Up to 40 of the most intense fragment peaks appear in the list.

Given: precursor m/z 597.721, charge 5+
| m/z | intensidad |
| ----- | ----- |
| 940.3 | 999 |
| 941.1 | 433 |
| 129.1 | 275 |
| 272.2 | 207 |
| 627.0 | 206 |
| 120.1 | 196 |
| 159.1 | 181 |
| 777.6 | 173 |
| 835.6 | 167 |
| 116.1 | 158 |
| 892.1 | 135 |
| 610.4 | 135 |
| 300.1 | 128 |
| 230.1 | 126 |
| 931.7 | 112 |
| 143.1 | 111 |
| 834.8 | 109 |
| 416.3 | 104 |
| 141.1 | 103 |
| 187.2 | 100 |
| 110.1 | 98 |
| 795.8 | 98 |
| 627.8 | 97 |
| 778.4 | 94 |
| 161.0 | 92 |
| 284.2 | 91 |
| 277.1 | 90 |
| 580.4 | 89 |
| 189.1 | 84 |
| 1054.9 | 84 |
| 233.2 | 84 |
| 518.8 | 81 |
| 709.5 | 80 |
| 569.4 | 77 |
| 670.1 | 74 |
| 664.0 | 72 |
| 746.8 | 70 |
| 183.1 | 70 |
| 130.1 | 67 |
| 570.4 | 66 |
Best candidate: STLWLFETKPLDAFRDQVQVGHLQR [very strong]
Molecular formula: C136H210N38O38; Monoisotopic mass: 2983.5668 Da; Intensity explained: 52%; Protein match: Xin actin-binding repeat-containing protein 1 (Xirp1, O70373); Protein positions: 380-404; Organism: Mus musculus; Order not shown by the fragments: S1-T2, L3-L5, P10-L11, A13-Q19, L23-R25
Fragment assignments: y16++ 940.3 | y16+++ 627.0 | imm F 120.1 | imm W 159.1 | y13++ 777.6 | y5 610.4 | y14++ 834.8 | y3 416.3 | imm H 110.1 | y20+++ 795.8 | a2 161.0 | b3-H2O 284.2 | y4++ 277.1 | b2 189.1 | y18++ 1054.9 | y13+++ 518.8 | y6 709.5 | y17+++ 670.1 | y19+++ 746.8

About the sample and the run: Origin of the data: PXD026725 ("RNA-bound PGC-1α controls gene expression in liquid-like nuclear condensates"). The specimen is from Mus musculus. Digestion of the proteins employed trypsin. Fragment tolerance: 0.5 m/z.